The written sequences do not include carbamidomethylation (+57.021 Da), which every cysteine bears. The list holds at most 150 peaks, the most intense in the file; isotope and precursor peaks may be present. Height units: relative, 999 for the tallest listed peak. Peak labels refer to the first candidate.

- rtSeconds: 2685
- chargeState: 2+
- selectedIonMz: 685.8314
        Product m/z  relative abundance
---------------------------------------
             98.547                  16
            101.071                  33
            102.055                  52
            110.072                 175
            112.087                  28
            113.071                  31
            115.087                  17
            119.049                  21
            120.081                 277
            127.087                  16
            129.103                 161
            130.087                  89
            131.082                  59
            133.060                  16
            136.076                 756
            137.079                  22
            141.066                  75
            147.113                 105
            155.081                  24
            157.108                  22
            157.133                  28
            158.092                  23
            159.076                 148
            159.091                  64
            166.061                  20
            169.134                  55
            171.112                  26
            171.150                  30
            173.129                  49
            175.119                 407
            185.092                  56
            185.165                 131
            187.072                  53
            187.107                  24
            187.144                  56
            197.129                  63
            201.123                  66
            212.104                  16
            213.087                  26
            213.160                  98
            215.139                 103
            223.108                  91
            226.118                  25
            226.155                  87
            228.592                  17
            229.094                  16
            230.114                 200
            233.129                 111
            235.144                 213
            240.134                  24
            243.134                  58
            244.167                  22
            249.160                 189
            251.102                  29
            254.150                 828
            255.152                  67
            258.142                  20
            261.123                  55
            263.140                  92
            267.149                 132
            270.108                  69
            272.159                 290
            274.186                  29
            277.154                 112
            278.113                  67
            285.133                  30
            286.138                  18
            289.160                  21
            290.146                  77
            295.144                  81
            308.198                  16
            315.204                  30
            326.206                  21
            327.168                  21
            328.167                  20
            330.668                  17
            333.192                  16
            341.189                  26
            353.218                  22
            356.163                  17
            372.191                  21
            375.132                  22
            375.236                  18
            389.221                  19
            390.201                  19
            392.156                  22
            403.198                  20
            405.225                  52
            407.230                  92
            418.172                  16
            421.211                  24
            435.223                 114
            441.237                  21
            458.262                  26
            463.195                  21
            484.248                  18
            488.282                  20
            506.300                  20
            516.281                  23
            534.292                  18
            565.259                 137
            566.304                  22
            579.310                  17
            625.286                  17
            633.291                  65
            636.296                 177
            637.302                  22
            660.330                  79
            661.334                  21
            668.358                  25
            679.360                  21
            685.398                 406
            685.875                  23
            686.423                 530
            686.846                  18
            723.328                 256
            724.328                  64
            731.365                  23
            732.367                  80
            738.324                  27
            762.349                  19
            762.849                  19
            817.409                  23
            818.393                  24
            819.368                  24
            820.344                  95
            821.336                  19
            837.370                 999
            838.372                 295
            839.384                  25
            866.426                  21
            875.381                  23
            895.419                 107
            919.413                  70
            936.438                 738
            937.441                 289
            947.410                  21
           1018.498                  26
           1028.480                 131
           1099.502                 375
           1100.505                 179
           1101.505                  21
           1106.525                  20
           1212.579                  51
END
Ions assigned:
imm R-NH3	112.087
a(2)	131.082
imm Y	136.076
imm Y 13C	137.079
b(2)-H2O	141.066
y(1)-H2O	157.108
y(1)-NH3	158.092
b(2)	159.076
y(1)	175.119
int TL-CO	187.144
int TL-H2O	197.129
int TL	215.139
int YV-CO	235.144
a(3)	244.167
int LY-CO	249.160
b(3)-H2O	254.150
b(3)-H2O 13C	255.152
int YV	263.140
b(3)	272.159
y(2)	274.186
int LY	277.154
int VNSA	372.191
y(3)	405.225
a(4)	407.230
b(4)	435.223
a(5)	506.300
b(5)-H2O	516.281
b(5)	534.292
y(4)	565.259
y(5)	636.296
y(5) 13C	637.302
y(6)	723.328
y(6) 13C	724.328
y(7)-NH3	820.344
y(7)	837.370
y(7) 13C	838.372
y(8)-NH3	919.413
y(8)	936.438
y(8) 13C	937.441
y(9)	1099.502
y(9) 13C	1100.505
y(9) 13C2	1101.505
y(10)	1212.579
Interpretation: GTLYVNSACMVR
Estimated confidence: 99%
Monoisotopic mass: 1369.6482 Da; Share of listed intensity explained: 59%; Cleavages seen: 10 of 11; Protein match: Glycosyl transferase, group 2 family protein (MXAN_2359, Q1D9U4); Location: 172-183

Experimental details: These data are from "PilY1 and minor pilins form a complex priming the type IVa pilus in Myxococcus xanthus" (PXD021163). The biological material was derived from Myxococcus xanthus DK 1622. Sample details: strain: DK1622 derivative. The protease here was trypsin. Recorded on Q Exactive.